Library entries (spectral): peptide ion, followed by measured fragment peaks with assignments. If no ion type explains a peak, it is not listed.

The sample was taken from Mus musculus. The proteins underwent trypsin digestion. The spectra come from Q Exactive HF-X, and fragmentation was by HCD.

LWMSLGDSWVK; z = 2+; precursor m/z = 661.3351
mz 104.0535 intens 64 "imm(M)"
mz 129.1024 intens 657 "y1-H2O"
mz 130.0866 intens 70 "y1-NH3"
mz 147.1129 intens 144 "y1"
mz 159.0919 intens 302 "imm(W)"
mz 173.1286 intens 44 "int(SL-CO)"
mz 201.1234 intens 46 "int(SL)"
mz 219.0801 intens 50 "int(MS)"
mz 246.1810 intens 104 "y2"
mz 272.1757 intens 743 "a2"
mz 274.1182 intens 69 "int(SW)"
mz 300.1689 intens 891 "b2"
mz 432.2609 intens 87 "y3"
mz 446.1690 intens 39 "int(GDSW)"
mz 518.2427 intens 48 "b4"
mz 519.2947 intens 242 "y4"
mz 634.3127 intens 51 "y5"
mz 691.3413 intens 339 "y6"
mz 804.4246 intens 192 "y7"
mz 873.4392 intens 38 "y8-H2O"
mz 891.4572 intens 578 "y8"
mz 1022.4955 intens 999 "y9"
mz 1208.5740 intens 47 "y10"
Conf.: confident, 99%

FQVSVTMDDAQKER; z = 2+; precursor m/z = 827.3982
mz 120.0811 intens 472 "imm(F)"
mz 175.1192 intens 67 "y1"
mz 187.1080 intens 55 "int(VS)"
mz 200.1031 intens 127 "int(AQ)"
mz 201.1238 intens 76 "int(VT)"
mz 228.1348 intens 60 "int(QV)"
mz 259.1082 intens 158 "b2-NH3"
mz 276.1344 intens 999 "b2"
mz 375.2025 intens 187 "b3"
mz 444.2264 intens 126 "b4-H2O"
mz 462.2330 intens 88 "b4"
mz 547.2535 intens 62 "y9++"
mz 631.3564 intens 154 "y5"
mz 689.8363 intens 108 "y12++"
mz 746.3771 intens 134 "y6"
mz 861.4042 intens 155 "y7"
mz 992.4432 intens 192 "y8"
mz 1093.4938 intens 666 "y9"
mz 1192.5624 intens 202 "y10"
mz 1279.5935 intens 562 "y11"
mz 1378.6703 intens 379 "y12"
Conf.: confident, 99%

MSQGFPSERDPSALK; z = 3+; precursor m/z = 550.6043
mz 120.0809 intens 366 "imm(F)"
mz 129.1024 intens 654 "y1-H2O"
mz 130.0865 intens 318 "y1-NH3"
mz 147.1127 intens 473 "y1"
mz 186.0871 intens 102 "int(QG)"
mz 191.0850 intens 403 "a2"
mz 201.1228 intens 77 "y4-NH3++"
mz 216.0979 intens 256 "int(SQ)"
mz 219.0798 intens 206 "b2"
mz 256.1292 intens 87 "int(PSA)"
mz 260.1967 intens 234 "y2"
mz 273.1186 intens 192 "int(SQG)"
mz 329.1281 intens 79 "b3-H2O"
mz 331.2354 intens 98 "y3"
mz 333.1557 intens 100 "int(QGF)"
mz 369.2129 intens 81 "int(PSAL)"
mz 501.7657 intens 94 "y9++"
mz 515.3192 intens 999 "y5"
mz 541.7733 intens 143 "y10-NH3++"
mz 585.2628 intens 250 "int(PSERD)"
mz 623.8278 intens 124 "y11++"
mz 652.3360 intens 707 "y12++"
mz 707.8527 intens 233 "y13-NH3++"
mz 716.3622 intens 246 "y13++"
mz 751.3690 intens 83 "y14-NH3++"
mz 759.8804 intens 576 "y14++"
mz 1099.5745 intens 409 "y10"
Conf.: confident, 99%

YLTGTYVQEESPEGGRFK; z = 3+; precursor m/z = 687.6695
mz 147.1123 intens 117 "y1"
mz 249.1591 intens 999 "a2"
mz 277.1542 intens 204 "b2"
mz 395.7103 intens 215 "y7++"
mz 564.3231 intens 172 "y5"
mz 681.3198 intens 154 "b6-H2O"
mz 763.3596 intens 201 "y13++"
mz 790.4180 intens 534 "y7"
mz 842.4016 intens 266 "y15++"
mz 877.4530 intens 315 "y8"
mz 892.9217 intens 614 "y16++"
mz 1006.4992 intens 161 "y9"
mz 1135.5255 intens 272 "y10"
mz 1246.5541 intens 141 "y11-NH3"
Conf.: confident, 99%

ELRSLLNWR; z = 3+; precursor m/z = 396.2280
mz 84.0447 intens 68 "imm(E-H2O)"
mz 86.0970 intens 948 "imm(L/I)"
mz 87.0561 intens 46 "imm(N)"
mz 102.0554 intens 43 "a1"
mz 112.0874 intens 44 "imm(R-NH3)"
mz 158.0922 intens 65 "y1-NH3"
mz 159.0914 intens 73 "imm(W)"
mz 175.1191 intens 325 "y1"
mz 215.1393 intens 71 "a2"
mz 229.6103 intens 45 "y3-NH3++"
mz 273.1349 intens 94 "int(NW-CO)"
mz 301.1298 intens 51 "int(NW)"
mz 344.1686 intens 80 "y2-NH3"
mz 361.1981 intens 366 "y2"
mz 381.2236 intens 87 "b3-H2O"
mz 458.2140 intens 229 "y3-NH3"
mz 468.2566 intens 476 "b4-H2O"
mz 470.3105 intens 55 "int(LRSL)"
mz 472.7756 intens 79 "y7++"
mz 475.2418 intens 999 "y3"
mz 529.3163 intens 61 "y8++"
mz 581.3405 intens 671 "b5-H2O"
mz 588.3259 intens 255 "y4"
mz 599.3547 intens 230 "b5"
mz 694.4238 intens 55 "b6-H2O"
Conf.: confident, 99%